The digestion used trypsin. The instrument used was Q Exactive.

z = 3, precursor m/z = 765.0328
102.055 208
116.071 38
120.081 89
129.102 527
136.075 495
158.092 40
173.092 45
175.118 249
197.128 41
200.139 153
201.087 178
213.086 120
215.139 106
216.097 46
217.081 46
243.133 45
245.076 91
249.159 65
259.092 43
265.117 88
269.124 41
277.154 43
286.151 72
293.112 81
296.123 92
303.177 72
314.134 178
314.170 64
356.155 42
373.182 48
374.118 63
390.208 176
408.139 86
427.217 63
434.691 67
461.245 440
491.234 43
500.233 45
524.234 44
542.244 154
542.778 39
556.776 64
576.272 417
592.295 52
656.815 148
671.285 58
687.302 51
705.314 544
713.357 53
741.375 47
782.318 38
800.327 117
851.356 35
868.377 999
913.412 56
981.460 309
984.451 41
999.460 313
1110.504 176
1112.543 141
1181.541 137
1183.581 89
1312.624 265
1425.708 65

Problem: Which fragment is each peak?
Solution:
  175.12 y(1) +R
  303.18 y(2) +Q
  390.21 y(3) +S
  461.25 y(4) +A
  576.27 y(5) +D
  705.31 y(6) +E
  868.38 y(7) +Y
  434.69 y(7)++
  981.46 y(8) +I
  491.23 y(8)++
  1110.50 y(9) +E
  1181.54 y(10) +A
  200.14 b(2) +AK
  741.38 b(7)
  999.46 b(9) +EE
  500.23 b(9)++
  1112.54 b(10) +I
  556.78 b(10)++
  1183.58 b(11) +A
  592.30 b(11)++
  1312.62 b(12) +E
  656.82 b(12)++
  1425.71 b(13) +I
  713.36 b(13)++
  158.09 y(1)-NH3
  286.15 y(2)-NH3
  373.18 y(3)-NH3
  687.30 y(6)-H2O
  851.36 y(7)-NH3
  173.09 internal-AE-CO
  197.13 internal-TL-H2O
  201.09 internal-AE
  213.09 internal-PD
  215.14 internal-TL
  216.10 internal-SQ
  217.08 internal-DT
  243.13 internal-EI
  245.08 internal-DE
  249.16 internal-IY-CO
  259.09 internal-EE
  265.12 internal-YE-CO
  277.15 internal-IY
  293.11 internal-YE
  296.12 internal-PDT-H2O
  314.13 internal-PDT
  314.17 internal-EIA
  374.12 internal-DEE
  408.14 internal-YED
  427.22 internal-PDTL
  542.24 internal-PDTLD
  671.29 internal-PDTLDE
  102.06 imm E
  136.08 imm Y

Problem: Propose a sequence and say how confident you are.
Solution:
1) AKPDTLDEEIAEIYEDASQR, 0.98

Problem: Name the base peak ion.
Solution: m/z: 868.377 | Ion: y(7) | Description: the last 7 residues (YEDASQR), charge 1+

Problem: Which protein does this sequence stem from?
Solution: BMA-ILE-1 (bma-ile-1, A0A0I9N661), residues 297 to 316.

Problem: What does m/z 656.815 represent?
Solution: m/z 656.815 is identified as b(12)++, representing the first 12 residues (AKPDTLDEEIAE), charge 2+.